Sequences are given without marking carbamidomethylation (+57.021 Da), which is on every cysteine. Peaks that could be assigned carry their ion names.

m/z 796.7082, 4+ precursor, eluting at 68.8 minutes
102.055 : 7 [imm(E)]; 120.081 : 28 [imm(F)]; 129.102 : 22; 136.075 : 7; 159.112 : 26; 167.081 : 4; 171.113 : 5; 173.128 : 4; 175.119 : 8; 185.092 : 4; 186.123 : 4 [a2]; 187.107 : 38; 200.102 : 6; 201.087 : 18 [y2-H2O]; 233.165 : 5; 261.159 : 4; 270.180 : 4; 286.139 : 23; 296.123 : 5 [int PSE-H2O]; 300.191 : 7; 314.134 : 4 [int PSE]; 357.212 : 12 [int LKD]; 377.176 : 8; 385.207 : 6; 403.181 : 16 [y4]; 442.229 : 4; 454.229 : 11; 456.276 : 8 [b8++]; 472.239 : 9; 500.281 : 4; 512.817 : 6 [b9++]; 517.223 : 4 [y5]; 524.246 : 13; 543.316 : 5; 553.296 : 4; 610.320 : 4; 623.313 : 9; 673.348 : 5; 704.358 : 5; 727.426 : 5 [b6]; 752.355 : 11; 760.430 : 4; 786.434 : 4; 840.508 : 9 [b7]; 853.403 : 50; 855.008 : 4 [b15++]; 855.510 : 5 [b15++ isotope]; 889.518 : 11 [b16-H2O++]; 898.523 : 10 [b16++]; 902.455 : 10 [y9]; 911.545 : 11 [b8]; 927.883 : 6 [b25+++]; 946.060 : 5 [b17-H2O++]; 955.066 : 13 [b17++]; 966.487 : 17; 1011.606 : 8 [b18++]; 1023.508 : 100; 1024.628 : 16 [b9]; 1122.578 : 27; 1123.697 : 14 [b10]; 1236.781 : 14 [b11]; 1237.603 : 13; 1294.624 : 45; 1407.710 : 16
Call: VNRPFLIAIVLKDTQSIIFLGKVTNPSEA 90%
Modified residues: none
Precursor mass error: -0.9 ppm
Share of listed intensity explained: 32%
Bond coverage: 13 of 28
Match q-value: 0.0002
Order not shown by the fragments: V1-L6, K12-Q15, F19-L20, G21-T24, P26-A29

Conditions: Digestion protease: trypsin. MS/MS acquired on Q Exactive HF-X.